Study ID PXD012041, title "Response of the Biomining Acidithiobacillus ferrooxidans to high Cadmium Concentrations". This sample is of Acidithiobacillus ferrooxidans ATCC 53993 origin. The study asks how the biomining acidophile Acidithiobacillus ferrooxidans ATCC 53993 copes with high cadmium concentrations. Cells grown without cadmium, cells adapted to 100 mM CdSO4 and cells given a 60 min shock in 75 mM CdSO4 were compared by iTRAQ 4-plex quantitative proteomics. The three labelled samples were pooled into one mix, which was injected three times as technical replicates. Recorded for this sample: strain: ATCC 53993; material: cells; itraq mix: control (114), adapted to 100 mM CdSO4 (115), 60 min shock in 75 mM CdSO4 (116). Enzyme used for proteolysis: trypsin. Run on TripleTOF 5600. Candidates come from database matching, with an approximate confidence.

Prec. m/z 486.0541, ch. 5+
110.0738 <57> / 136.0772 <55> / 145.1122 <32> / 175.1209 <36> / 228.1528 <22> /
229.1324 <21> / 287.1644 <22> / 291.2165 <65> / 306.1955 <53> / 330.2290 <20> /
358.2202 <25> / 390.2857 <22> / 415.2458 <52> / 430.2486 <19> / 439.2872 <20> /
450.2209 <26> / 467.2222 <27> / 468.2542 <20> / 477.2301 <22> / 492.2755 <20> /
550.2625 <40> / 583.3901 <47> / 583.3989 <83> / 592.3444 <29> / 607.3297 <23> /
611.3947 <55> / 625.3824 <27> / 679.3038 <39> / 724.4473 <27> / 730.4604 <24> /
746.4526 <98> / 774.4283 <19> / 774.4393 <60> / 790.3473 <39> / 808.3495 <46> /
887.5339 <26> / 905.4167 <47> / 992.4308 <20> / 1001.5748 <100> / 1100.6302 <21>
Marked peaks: immonium H = 110.0738 | immonium Y = 136.0772 | y1 = 291.2165 | b3²⁺ = 306.1955 | a3 = 583.3901 | b8-H2O²⁺ = 592.3444 | b3 = 611.3947 | a4 = 746.4526 | b4 = 774.4393 | b5 = 887.5339 | b6 = 1001.5748 | b7 = 1100.6302
Proposed peptides:
1. [iTRAQ4plex]-K[iTRAQ4plex]GHYLNVTAPTPEEM[Oxidation]YK[iTRAQ4plex] (confidence 90%)
Formula: C101[13C]9H172N25[15N]3O31S; Precursor mass error: -13.8 ppm; Cleavages seen: 6 of 16; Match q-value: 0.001; Measured neutral mass: 2425.234 Da